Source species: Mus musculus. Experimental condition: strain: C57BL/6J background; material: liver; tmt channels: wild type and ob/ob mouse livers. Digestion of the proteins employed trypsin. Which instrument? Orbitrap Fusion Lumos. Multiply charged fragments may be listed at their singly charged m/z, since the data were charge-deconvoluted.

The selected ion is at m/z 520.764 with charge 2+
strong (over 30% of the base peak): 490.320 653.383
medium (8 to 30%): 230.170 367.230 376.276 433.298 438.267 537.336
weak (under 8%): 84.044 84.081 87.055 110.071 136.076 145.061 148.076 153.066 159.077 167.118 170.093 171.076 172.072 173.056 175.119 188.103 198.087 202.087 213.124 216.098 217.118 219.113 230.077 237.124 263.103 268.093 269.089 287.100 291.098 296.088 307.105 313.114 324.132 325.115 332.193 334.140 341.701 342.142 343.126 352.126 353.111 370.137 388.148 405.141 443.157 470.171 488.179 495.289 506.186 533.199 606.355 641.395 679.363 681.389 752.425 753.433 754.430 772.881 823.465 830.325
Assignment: GDNTYGGK[TMT6plex] (confidence 0.99)
PTMs: a TMT 6/10/11-plex tag on K8 | Calculated mass: 1039.5137 Da | Intensity explained: 66% | Bond coverage: 6 of 7 | Protein: Sterol carrier protein 2 (Scp2, P32020) | Protein positions: 334-341 | Precursor neutral mass: 1039.513 Da | Stretches of unproven order: G1-D2
Fragment matches: 87.055 [imm. N]; 136.076 [imm. Y]; 145.061 [a2]; 173.056 [b2]; 188.103 [internal NT-CO]; 198.087 [internal NT-H2O]; 216.098 [internal NT]; 230.077 [internal DN]; 230.170 [whole tag]; 269.089 [b3-H2O]; 287.100 [b3]; 370.137 [b4-H2O]; 376.276 [y1]; 388.148 [b4]; 433.298 [y2]; 490.320 [y3]; 533.199 [b5-H2O]; 653.383 [y4]; 754.430 [y5]